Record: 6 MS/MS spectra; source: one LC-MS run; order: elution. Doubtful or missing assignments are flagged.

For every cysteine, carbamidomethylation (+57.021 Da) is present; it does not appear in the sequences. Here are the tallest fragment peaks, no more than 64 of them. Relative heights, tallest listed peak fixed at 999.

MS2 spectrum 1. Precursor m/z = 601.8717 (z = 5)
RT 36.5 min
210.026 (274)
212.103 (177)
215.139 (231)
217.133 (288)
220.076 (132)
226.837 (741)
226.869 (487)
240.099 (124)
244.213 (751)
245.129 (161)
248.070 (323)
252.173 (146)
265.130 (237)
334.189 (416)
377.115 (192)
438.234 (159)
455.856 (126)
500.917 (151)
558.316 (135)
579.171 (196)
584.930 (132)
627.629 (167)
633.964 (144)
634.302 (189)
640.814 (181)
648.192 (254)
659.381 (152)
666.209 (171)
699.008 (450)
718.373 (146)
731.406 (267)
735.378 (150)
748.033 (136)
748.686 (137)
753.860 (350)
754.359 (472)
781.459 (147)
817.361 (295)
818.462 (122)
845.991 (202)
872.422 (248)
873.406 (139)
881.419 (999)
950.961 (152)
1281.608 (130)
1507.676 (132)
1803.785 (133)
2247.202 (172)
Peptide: SCESDSPFPVHPGTPECCTKEGLERK picked at isotope +1 (prob. 90%)
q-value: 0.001
Ion assignments:
* 881.42 = y15++
* 754.36 = y12++ isotope
* 699.01 = y18+++
* 334.19 = internal PVH
* 753.86 = y12++
* 248.07 = b2
* 731.41 = y6
* 648.19 = b6-H2O
* 872.42 = y15-H2O++
* 579.17 = b5
* 377.12 = b3
* 640.81 = y10++
* 666.21 = b6
* 748.03 = y19+++
* 220.08 = a2

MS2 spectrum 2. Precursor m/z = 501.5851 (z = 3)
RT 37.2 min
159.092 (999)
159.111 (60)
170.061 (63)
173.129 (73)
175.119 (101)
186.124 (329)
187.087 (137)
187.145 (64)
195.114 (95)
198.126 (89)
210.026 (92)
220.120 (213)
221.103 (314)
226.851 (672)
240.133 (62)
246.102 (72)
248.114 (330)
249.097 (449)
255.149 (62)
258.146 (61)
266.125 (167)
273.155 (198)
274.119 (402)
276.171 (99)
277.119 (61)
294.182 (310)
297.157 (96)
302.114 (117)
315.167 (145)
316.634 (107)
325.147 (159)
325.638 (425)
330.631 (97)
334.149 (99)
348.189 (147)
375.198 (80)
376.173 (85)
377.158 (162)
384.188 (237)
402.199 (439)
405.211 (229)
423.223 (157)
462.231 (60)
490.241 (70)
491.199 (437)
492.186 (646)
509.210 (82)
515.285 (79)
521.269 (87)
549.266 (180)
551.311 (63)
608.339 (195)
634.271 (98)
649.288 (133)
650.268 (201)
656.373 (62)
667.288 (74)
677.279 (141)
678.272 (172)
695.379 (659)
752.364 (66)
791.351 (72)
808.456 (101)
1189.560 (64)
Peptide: QHQDWLSGKEFK (prob. 99%)
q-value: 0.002; Peptide ends: one end was not made by the enzyme
Ion assignments:
* 159.09 = imm W
* 695.38 = y6
* 492.19 = b4-NH3
* 249.10 = b2-NH3
* 402.20 = internal SGKE
* 491.20 = b4-H2O
* 274.12 = internal DW-CO
* 248.11 = b2-H2O
* 186.12 = internal GK
* 294.18 = y2
* 405.21 = y3-H2O
* 273.16 = internal SGK
* 608.34 = y5
* 678.27 = b5-NH3
* 266.13 = b2
* 377.16 = b3-NH3
* 423.22 = y3
* 348.19 = y6++
* 315.17 = internal GKE
* 677.28 = b5-H2O
* 302.11 = internal DW
* 808.46 = y7
* 276.17 = y2-H2O
* 297.16 = internal GKE-H2O
* 376.17 = b3-H2O
* 509.21 = b4
* 246.10 = b4-H2O++
* 791.35 = b6-NH3
* 551.31 = y4
* 240.13 = internal KE-H2O
* 277.12 = internal EF
* 258.15 = internal KE
* 462.23 = internal GKEF

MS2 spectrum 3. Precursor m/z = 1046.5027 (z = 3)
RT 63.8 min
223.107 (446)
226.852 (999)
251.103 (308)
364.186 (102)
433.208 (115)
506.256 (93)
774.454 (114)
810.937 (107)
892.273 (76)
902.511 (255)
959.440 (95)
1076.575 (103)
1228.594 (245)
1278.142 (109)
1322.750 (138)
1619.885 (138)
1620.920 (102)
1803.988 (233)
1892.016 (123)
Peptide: SYLSMVGSCCTSPSPTVCFLKERLQTK picked at isotope +1 (prob. 90%)
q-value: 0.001
Ion assignments:
* 223.11 = a2
* 251.10 = b2
* 1228.59 = y21++
* 1803.99 = y15
* 1322.75 = y10
* 1619.89 = y13
* 433.21 = b4-H2O
* 774.45 = y6
* 1278.14 = y22++
* 364.19 = b3

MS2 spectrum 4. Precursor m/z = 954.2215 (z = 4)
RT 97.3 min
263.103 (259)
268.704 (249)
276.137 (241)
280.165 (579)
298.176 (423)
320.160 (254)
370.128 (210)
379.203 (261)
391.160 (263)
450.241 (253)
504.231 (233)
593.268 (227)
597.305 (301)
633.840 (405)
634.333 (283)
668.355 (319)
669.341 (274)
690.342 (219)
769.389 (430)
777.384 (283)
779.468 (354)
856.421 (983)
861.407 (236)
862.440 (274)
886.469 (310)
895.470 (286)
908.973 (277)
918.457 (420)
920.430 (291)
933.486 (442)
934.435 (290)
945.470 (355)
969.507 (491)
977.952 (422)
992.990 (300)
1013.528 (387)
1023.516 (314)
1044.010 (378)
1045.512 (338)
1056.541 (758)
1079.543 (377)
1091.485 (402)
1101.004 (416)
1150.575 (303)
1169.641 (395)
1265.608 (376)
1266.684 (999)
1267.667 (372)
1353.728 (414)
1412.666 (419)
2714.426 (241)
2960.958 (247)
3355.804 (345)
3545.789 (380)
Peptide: FATAFYQHLADFKNDSDNIFLSPLSISTAFAMTK picked at isotope +2 (prob. 45%) / FATAFYQHLADFKNDSDN[Deamidated]IFLSPLSISTAFAMTK picked at isotope +1 (prob. 25%) / FATAFYQHLADFKN[Deamidated]DSDNIFLSPLSISTAFAMTK picked at isotope +1 (prob. 20%)
The 1 Da shift has two readings: isotope or deamidation.
Ion assignments (top candidate):
* 1266.68 = y12
* 856.42 = y8
* 1056.54 = y10
* 280.17 = internal LSP-H2O
* 969.51 = y9
* 769.39 = y7
* 298.18 = internal LSP
* 977.95 = b17-NH3++
* 1412.67 = b12
* 1353.73 = y13
* 633.84 = y12++
* 1091.49 = b19-NH3++
* 1169.64 = y11
* 1013.53 = y19-NH3++
* 1079.54 = b9
* 1265.61 = b11
* 668.36 = y6
* 1150.58 = b10
* 597.31 = y5
* 920.43 = b16-NH3++
* 379.20 = y3
* 263.10 = internal DF
* 320.16 = b3
* 450.24 = y4

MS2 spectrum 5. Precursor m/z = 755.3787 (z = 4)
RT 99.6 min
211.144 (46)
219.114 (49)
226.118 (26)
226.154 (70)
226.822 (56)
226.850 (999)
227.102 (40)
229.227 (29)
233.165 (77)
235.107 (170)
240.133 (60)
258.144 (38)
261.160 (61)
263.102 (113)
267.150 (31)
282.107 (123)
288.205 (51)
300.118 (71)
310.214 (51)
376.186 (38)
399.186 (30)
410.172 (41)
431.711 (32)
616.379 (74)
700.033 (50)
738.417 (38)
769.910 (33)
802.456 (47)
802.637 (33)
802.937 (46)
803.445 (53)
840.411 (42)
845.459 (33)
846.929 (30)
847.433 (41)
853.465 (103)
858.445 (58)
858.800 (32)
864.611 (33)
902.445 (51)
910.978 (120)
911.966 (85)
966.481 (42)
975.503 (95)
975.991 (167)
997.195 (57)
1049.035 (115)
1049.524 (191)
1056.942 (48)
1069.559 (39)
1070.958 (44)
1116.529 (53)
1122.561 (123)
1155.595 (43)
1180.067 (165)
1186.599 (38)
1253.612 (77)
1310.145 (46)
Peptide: DSPVLFDFFEDTELYRQLADRALEK picked at isotope +1 (prob. 99%)
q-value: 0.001
Ion assignments:
* 1180.07 = y19++
* 282.11 = b3-H2O
* 1122.56 = y18++
* 910.98 = y15++
* 1049.04 = y17++
* 853.47 = y14++
* 975.50 = y16++
* 1253.61 = y20++
* 616.38 = y5
* 300.12 = b3
* 803.45 = y13++ isotope
* 310.21 = internal PVL
* 802.46 = y7
* 802.94 = y13++
* 1310.15 = y21++
* 966.48 = y16-H2O++
* 410.17 = internal FDF
* 258.14 = y2-H2O
* 738.42 = y12++
* 376.19 = internal LFD
* 399.19 = b4

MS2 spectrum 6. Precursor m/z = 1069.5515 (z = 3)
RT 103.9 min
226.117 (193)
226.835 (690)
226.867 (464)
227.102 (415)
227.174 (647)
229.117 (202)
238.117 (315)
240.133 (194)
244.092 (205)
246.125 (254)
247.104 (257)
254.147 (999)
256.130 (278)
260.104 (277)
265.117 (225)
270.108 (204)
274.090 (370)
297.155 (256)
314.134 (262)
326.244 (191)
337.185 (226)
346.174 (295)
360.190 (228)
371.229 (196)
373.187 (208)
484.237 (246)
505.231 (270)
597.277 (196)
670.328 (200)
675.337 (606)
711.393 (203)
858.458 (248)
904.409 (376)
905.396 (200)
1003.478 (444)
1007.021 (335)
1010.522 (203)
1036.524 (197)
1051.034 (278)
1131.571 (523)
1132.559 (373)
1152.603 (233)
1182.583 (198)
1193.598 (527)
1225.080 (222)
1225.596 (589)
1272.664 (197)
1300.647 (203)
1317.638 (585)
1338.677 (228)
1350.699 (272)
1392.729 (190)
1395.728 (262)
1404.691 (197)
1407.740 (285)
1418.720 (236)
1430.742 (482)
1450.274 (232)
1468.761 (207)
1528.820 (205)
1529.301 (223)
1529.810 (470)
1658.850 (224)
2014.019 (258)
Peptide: ATVVCLISDFSPSGLEVIWKVNDAVTNDR picked at isotope +1 (prob. 90%)
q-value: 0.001
Ion assignments:
* 254.15 = b3-H2O
* 675.34 = y6
* 1317.64 = y11
* 1193.60 = b11
* 1131.57 = y10
* 1430.74 = y12
* 1529.81 = y13
* 1003.48 = y9
* 904.41 = y8
* 1007.02 = y18++
* 505.23 = y4
* 484.24 = internal PSGLE
* 1658.85 = y14
* 1225.08 = y22++
* 373.19 = internal VCL
* 1300.65 = y11-NH3
* 1272.66 = y23-H2O++
* 371.23 = b4
* 1392.73 = b26-H2O++

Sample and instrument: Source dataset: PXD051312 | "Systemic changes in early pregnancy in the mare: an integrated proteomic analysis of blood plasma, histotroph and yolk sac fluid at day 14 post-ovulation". The sample analysed here came from Equus caballus. Digestion protease: trypsin. Fragmentation mode: HCD.